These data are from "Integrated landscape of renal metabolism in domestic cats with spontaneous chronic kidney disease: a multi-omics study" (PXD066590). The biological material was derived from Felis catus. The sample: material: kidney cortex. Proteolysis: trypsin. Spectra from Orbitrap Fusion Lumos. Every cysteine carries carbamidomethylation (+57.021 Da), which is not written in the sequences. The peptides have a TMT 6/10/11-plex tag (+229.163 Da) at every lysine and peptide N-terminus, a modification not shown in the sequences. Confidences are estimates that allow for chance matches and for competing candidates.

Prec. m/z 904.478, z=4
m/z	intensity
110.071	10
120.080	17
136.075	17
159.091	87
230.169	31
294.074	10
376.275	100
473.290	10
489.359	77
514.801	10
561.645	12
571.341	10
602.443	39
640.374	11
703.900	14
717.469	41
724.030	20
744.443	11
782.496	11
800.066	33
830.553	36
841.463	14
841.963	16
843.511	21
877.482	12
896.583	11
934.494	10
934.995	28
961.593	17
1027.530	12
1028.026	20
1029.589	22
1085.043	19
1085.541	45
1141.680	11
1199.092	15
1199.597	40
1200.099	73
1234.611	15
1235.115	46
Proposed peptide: RLEEASLLHQFQADADDIDAWMLDILK 99%
Elemental formula: C156[13C]8H258N38[15N]2O49S
Intensity explained: 74%
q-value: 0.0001
Protein match: Spectrin beta chain (SPTBN1, A0ABI7VQT8)
Location: 739-765
Precursor neutral mass: 3613.883 Da
Order not shown by the fragments: R1-L7, H9-Q10, F11-Q12, A13-D14, A15-D16, I18-D19
What each peak is:
110.071	10	Imm-H
120.080	17	Imm-F
136.075	17	?
159.091	87	Imm-W
230.169	31	whole tag
294.074	10	?
376.275	100	y1
473.290	10	?
489.359	77	y2
514.801	10	b7++
561.645	12	?
571.341	10	b8++
602.443	39	y3
640.374	11	?
703.900	14	b10++
717.469	41	y4
724.030	20	?
744.443	11	?
782.496	11	?
800.066	33	?
830.553	36	y5
841.463	14	b12++
841.963	16	b12++ iso1
843.511	21	?
877.482	12	?
896.583	11	?
934.494	10	b14++
934.995	28	?
961.593	17	y6
1027.530	12	b16++
1028.026	20	b16++ iso1
1029.589	22	?
1085.043	19	b17++
1085.541	45	b17++ iso1
1141.680	11	b8
1199.092	15	b19++
1199.597	40	b19++ iso1
1200.099	73	b19++ iso2
1234.611	15	b20++
1235.115	46	?